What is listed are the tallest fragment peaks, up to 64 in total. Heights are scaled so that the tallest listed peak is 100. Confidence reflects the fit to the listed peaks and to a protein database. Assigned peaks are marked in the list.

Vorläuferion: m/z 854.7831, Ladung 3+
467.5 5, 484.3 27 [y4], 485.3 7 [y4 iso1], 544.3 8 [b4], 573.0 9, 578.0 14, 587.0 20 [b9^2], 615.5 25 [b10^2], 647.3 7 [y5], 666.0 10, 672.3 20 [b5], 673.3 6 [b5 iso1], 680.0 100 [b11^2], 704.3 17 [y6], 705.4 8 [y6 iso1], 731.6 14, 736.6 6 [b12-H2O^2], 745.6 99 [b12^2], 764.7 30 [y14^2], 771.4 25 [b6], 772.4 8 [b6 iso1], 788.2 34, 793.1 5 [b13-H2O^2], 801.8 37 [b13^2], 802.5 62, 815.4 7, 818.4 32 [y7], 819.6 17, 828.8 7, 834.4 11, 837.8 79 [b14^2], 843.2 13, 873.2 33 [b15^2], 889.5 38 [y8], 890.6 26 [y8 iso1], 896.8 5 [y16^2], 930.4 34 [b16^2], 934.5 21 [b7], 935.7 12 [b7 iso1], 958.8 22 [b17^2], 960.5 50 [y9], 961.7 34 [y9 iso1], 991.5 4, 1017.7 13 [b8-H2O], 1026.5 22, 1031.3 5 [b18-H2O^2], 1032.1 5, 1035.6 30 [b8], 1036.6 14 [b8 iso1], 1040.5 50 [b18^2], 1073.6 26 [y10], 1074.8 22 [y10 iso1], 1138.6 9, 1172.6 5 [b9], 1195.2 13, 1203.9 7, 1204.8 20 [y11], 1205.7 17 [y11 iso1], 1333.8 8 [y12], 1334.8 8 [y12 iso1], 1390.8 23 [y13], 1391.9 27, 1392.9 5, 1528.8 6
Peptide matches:
1. (+229.16)-GTGVQVYTHGEMLAANGYPVLR (prob. 99%)
Mods: a TMT 6/10/11-plex tag on the N-terminus
Calculated mass: 2561.3263 Da
Precursor error: +0.4 ppm
Explained intensity: 78%
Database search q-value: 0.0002
Residues the ladder does not order: G1-V4, P19-R22

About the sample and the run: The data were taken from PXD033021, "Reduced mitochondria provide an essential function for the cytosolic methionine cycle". Sampled organism(s): Paratrimastix pyriformis. The sample: material: cells; tmt channels: differential centrifugation subcellular fractions (LOPIT). The digestion used trypsin. The peptide ions were fragmented by CID; the mass spectrometer was Orbitrap Fusion. Fragment m/z values are accurate only to about 0.5.